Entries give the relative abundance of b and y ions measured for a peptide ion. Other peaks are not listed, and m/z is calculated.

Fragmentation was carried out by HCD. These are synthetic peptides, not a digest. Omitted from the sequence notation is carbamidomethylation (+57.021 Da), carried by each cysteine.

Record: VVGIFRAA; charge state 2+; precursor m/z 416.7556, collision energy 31
<peaks>
    199.1441   10 = b2
    256.1656   4 = b3
    317.1932   2 = y3
    464.2616   12 = y4
    577.3456   4 = y5
    634.3671   100 = y6
    733.4355   16 = y7
</peaks>

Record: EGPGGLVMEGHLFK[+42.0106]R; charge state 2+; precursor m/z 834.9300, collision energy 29
<peaks>
    175.1190   14 = y1
    187.0713   2 = b2
    341.1456   1 = b4
    345.2245   10 = y2
    398.1670   5 = b5
    464.7536   2 = y7 2+
    492.2929   24 = y3
    511.2511   18 = b6
    530.2739   5 = y8 2+
    579.8080   11 = y9 2+
    605.3770   19 = y4
    610.3195   12 = b7
    636.3501   10 = y10 2+
    664.8608   14 = y11 2+
    693.3715   3 = y12 2+
    741.3600   6 = b8
    741.8979   84 = y13 2+
    770.4086   27 = y14 2+
    799.4573   53 = y6
    870.4026   3 = b9
    928.4999   42 = y7
    1059.5404   100 = y8
    1064.4829   4 = b11
    1158.6088   69 = y9
    1177.5670   3 = b12
    1271.6929   12 = y10
    1324.6354   3 = b13
    1328.7144   10 = y11
    1385.7358   9 = y12
    1494.7410   3 = b14
</peaks>

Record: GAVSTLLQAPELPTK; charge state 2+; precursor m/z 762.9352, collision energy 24
<peaks>
    129.0659   1 = b2
    147.1128   6 = y1
    228.1343   15 = b3
    248.1605   3 = y2
    315.1663   12 = b4
    345.2133   75 = y3
    416.2140   8 = b5
    458.2973   13 = y4
    498.7899   2 = y9 2+
    529.2980   28 = b6
    587.3399   2 = y5
    605.8557   2 = y11 2+
    642.3821   26 = b7
    649.3718   6 = y12 2+
    684.3926   100 = y6
    698.9059   3 = y13 2+
    734.4245   3 = y14 2+
    755.4298   89 = y7
    770.4407   14 = b8
    841.4778   31 = b9
    883.4883   88 = y8
    996.5724   99 = y9
    1067.5731   3 = b11
    1109.6565   32 = y10
    1180.6572   15 = b12
    1210.7042   17 = y11
    1297.7362   20 = y12
</peaks>

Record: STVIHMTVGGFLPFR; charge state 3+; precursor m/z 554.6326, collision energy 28
<peaks>
    175.1190   10 = y1
    189.0870   9 = b2
    210.1237   10 = y3 2+
    266.6657   5 = y4 2+
    322.1874   2 = y2
    340.2000   2 = y5 2+
    385.6969   1 = b7 2+
    401.2395   2 = b4
    419.2401   100 = y3
    532.3242   27 = y4
    538.2984   7 = b5
    622.3288   2 = b12 2+
    631.3292   13 = y11 2+
    669.3389   9 = b6
    679.3926   9 = y5
    687.8712   4 = y12 2+
    736.4141   13 = y6
    737.4054   16 = y13 2+
    770.3865   14 = b7
    793.4355   47 = y7
    869.4550   14 = b8
    892.5040   8 = y8
    926.4764   6 = b9
    983.4979   20 = b10
    993.5516   5 = y9
    1124.5922   5 = y10
    1130.5663   12 = b11
</peaks>

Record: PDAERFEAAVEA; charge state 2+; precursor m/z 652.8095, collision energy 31
<peaks>
    213.0870   11 = b2
    219.0975   16 = y2
    284.1241   3 = b3
    318.1660   6 = y3
    413.1667   2 = b4
    423.1931   17 = b7 2+
    458.7116   58 = b8 2+
    494.2302   94 = b9 2+
    543.7643   11 = b10 2+
    569.2678   5 = b5
    608.2856   8 = b11 2+
    716.3362   3 = b6
    845.3788   13 = b7
    916.4159   20 = b8
    987.4531   100 = b9
    1021.4949   2 = y9
    1086.5215   55 = b10
    1092.5320   4 = y10
    1207.5590   4 = y11
    1215.5641   2 = b11
</peaks>

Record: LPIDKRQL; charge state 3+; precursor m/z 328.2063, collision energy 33
<peaks>
    211.1441   8 = b2
    272.6819   3 = y4 2+
    330.1954   7 = y5 2+
    386.7374   8 = y6 2+
    416.2616   11 = y3
    435.2638   9 = y7 2+
    544.3566   86 = y4
    659.3835   100 = y5
    772.4676   34 = y6
</peaks>